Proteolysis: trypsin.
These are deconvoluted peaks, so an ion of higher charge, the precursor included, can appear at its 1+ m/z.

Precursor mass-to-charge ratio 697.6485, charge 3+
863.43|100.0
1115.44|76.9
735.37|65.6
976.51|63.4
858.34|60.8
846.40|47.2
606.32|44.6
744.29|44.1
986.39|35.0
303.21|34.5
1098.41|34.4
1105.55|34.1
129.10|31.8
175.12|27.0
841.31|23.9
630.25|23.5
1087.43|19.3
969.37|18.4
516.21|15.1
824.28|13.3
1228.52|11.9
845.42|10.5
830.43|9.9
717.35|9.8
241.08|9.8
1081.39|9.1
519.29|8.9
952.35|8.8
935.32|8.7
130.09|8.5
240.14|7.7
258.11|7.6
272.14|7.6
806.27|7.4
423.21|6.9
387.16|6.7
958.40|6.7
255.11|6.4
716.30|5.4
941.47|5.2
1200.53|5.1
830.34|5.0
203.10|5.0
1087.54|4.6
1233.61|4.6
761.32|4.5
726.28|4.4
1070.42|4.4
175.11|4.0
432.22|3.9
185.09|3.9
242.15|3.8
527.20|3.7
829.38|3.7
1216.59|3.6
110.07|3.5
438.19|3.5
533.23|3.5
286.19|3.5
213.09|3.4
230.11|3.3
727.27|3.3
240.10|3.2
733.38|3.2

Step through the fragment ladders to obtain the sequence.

The precursor ion at m/z 697.6485 carries charge 3+, so its neutral mass is 2089.924 Da.

From the C-terminus, the y series, with water plus one proton (19.018) as its origin:
y1 175.12: +156.10 = R
y2 303.21: +128.09 = K
y4 519.29: +216.08 = a gap that could be C + L/I, or D + T, or E + S
y5 606.32: +87.03 = S
y6 735.37: +129.05 = E
y7 863.43: +128.06 = Q
y8 976.51: +113.08 = L/I
y9 1105.55: +129.04 = E
y10 1233.61: +128.06 = Q
Step from the final y ion to the whole peptide (MH+): 857.32 = a gap that this step does not resolve

We read the b series from the N-terminus, starting from a proton (1.007):
b2 272.14: +271.13 = a gap that could be D + R
b3 387.16: +115.02 = D
b4 516.21: +129.05 = E
b5 630.25: +114.04 = N
b6 744.29: +114.04 = N
b7 858.34: +114.05 = N
b8 986.39: +128.05 = Q
b9 1115.44: +129.05 = E
b10 1228.52: +113.08 = L/I

Result: {271.13}DENNNQELQES{216.08}KR, incomplete where a mass is shown. Leu and Ile weigh the same, so both are written L.

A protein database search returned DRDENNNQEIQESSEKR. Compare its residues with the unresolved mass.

271.13 = DR (calculated 271.128)
216.08 = SE (calculated 216.075)
The whole peptide comes to 2089.926 Da, against 2089.924 measured.

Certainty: 98%
Peak assignments:
175.12  y1
230.11  int(QE-28)
240.10  int(QE-18)
242.15  int(IQ)
255.11  b2-17
258.11  int(QE)
272.14  b2
286.19  y2-17
303.21  y2
387.16  b3
423.21  y7-18^2
432.22  y7^2
516.21  b4
519.29  y4
606.32  y5
630.25  b5
716.30  a6
717.35  y6-18
726.28  b6-18
727.27  b6-17
735.37  y6
744.29  b6
830.34  b14^2
841.31  b7-17
845.42  y7-18
846.40  y7-17
858.34  b7
863.43  y7
958.40  a8
969.37  b8-17
976.51  y8
986.39  b8
1087.54  y9-18
1098.41  b9-17
1105.55  y9
1115.44  b9
1200.53  a10
1216.59  y10-17
1228.52  b10
1233.61  y10